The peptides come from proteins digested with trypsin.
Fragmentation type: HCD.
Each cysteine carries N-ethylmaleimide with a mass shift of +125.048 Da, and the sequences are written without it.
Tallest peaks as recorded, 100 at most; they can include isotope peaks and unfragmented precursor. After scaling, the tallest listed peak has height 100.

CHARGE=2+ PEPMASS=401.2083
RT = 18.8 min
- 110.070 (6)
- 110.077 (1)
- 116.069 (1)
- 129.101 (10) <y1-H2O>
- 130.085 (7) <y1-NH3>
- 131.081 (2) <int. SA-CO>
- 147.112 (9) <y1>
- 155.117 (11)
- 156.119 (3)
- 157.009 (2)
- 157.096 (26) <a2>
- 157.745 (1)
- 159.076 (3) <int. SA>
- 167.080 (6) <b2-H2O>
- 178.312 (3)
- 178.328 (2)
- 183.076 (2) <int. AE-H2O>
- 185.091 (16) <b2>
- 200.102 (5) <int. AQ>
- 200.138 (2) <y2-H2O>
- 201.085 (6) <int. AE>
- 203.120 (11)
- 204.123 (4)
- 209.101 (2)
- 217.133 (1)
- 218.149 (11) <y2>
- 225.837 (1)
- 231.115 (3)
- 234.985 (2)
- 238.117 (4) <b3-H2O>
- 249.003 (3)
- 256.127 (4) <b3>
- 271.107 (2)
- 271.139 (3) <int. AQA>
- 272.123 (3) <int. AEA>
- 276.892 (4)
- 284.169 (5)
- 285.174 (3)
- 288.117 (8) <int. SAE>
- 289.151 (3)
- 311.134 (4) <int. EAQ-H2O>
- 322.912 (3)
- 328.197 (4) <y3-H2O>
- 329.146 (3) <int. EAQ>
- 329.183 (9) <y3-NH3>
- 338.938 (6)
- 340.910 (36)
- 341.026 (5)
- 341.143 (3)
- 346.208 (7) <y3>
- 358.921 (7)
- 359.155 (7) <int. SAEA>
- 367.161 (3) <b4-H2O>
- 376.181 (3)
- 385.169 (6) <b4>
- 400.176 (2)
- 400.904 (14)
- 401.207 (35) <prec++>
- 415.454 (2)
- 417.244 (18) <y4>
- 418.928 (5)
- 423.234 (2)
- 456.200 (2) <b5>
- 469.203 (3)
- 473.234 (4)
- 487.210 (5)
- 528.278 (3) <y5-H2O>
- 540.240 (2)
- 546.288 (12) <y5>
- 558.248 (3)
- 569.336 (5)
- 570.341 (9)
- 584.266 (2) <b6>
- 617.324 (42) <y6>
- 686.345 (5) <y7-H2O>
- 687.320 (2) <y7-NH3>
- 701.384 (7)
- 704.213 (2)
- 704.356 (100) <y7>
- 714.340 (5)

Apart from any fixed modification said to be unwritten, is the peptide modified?
Nope.

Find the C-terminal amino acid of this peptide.
Lysine, written K.

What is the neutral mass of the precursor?
Computed: 800.402 Da. Method: (m/z − 1.00728) × 2.

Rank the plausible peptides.
1) PSAEAQAK | very high, 99%

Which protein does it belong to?
Ribosome biogenesis protein NOP53 (Rt10032_c01g0018, A0A511K6M2, Rhodotorula toruloides), residues 85 to 92 (not unique: other genes encoding it, 2).

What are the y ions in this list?
y1, y2, y3, y4, y5, y6 and y7.

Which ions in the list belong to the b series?
b2, b3, b4, b5 and b6.

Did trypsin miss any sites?
Zero.